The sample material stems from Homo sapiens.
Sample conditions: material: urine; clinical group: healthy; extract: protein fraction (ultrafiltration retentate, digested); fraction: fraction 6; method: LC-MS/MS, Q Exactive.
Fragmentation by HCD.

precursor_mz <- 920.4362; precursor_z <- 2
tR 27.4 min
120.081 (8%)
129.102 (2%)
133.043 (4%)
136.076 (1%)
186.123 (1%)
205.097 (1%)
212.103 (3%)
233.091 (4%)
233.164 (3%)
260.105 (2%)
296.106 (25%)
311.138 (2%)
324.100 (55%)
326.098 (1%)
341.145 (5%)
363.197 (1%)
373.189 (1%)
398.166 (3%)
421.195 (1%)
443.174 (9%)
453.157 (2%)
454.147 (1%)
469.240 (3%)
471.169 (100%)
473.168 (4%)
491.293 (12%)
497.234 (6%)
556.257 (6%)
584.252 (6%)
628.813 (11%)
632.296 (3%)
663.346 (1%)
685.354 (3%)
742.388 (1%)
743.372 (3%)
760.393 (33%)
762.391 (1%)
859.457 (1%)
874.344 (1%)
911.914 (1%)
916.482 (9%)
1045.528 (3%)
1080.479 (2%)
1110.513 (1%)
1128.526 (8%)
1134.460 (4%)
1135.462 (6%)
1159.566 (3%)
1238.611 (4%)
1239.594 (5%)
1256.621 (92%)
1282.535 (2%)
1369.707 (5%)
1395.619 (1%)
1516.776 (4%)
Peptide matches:
1. C[Carbamidomethyl]YFIPNEGVPGDSTRK, 99%
Mods: carbamidomethylation on C1 | Calculated mass: 1838.8621 Da | Error: -2.3 ppm | Protein match: Beta-microseminoprotein (MSMB, P08118) | Protein positions: 22-37 | Organism: Homo sapiens
Annotated peaks:
- 120.081: F immonium
- 129.102: y1-H2O+
- 133.043: a1+
- 136.076: Y immonium
- 212.103: internal PN
- 296.106: a2+
- 311.138: internal YF
- 324.100: b2+
- 341.145: internal PNE
- 398.166: internal PNEG
- 443.174: a3+
- 453.157: b3-H2O+
- 471.169: b3+
- 491.293: y4+
- 497.234: internal PNEGV
- 556.257: a4+
- 584.252: b4+
- 628.813: y12++
- 663.346: y6+
- 685.354: y13++
- 742.388: y7-H2O+
- 743.372: y7-NH3+
- 760.393: y7+
- 859.457: y8+
- 911.914: precursor-NH3++
- 916.482: y9+
- 1045.528: y10+
- 1080.479: b9+
- 1159.566: y11+
- 1238.611: y12-H2O+
- 1239.594: y12-NH3+
- 1256.621: y12+
- 1369.707: y13+
- 1516.776: y14+